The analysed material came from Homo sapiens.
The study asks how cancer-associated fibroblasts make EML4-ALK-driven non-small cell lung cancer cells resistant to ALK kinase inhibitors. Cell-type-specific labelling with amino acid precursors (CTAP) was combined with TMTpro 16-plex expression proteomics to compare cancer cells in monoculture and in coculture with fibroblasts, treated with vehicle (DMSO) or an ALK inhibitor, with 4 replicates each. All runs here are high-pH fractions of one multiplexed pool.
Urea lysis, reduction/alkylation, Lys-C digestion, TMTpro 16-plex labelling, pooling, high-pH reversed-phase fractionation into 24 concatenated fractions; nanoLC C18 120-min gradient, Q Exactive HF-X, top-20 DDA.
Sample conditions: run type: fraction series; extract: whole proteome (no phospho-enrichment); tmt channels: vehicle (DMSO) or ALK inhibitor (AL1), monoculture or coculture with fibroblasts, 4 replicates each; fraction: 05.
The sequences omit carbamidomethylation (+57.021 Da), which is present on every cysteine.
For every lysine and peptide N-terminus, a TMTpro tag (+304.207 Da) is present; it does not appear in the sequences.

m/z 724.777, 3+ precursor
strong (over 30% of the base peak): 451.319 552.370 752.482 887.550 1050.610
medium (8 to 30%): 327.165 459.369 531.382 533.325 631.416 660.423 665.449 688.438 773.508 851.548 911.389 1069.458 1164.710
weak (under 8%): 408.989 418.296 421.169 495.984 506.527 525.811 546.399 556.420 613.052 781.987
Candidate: LIELNYLGTVSLTK, almost certain
Elemental formula: C88[13C]14H172N18[15N]4O28; Explained intensity: 73%; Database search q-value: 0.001; Stretches of unproven order: L7-T9
Peaks accounted for:
451.319,y1
552.370,y2
665.449,y3
752.482,y4
851.548,y5
418.296,b1
531.382,b2
660.423,b3
773.508,b4
887.550,b5
1050.610,b6